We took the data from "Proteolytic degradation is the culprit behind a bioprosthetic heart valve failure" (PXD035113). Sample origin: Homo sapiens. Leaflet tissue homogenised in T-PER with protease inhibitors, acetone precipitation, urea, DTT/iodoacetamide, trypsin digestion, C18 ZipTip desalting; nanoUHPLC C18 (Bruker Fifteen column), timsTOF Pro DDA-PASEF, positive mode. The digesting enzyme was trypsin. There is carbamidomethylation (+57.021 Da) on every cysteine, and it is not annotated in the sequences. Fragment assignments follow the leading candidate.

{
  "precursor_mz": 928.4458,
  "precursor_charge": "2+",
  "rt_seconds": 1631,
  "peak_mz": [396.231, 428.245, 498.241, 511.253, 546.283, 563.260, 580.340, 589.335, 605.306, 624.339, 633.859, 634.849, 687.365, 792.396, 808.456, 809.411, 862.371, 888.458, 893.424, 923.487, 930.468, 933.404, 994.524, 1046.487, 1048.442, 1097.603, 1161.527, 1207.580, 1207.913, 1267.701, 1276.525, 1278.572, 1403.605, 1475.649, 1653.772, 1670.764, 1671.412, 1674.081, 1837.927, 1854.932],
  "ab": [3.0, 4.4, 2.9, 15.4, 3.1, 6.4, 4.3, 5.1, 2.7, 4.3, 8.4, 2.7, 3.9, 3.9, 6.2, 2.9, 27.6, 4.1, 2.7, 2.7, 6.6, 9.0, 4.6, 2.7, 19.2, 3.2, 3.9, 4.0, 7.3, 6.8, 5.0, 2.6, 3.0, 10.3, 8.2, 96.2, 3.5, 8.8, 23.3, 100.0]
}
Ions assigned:
- 563.260: y4
- 862.371: y7 +PSD
- 933.404: y8 +A
- 1048.442: y9 +N(deam)
- 1161.527: y10 +L
- 1276.525: y11 +D
- 1475.649: y13 +AQ
- 580.340: b6
- 808.456: b8 +DL
- 923.487: b9 +N(deam)
- 994.524: b10 +A
- 1653.772: y15-H2O
- 511.253: internal PVAQD
- 624.339: internal PVAQDL
Potential peptides:
* AIPVAQDLN(deam)APSDWDSR (highly likely)
Theoretical neutral mass: 1854.8748 Da
Mass error: +1.2 ppm
Intensity explained: 29%
Bonds covered: 7 of 16
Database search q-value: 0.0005
Protein: Osteopontin (SPP1, P10451)
Location: 204-220
Organism: Homo sapiens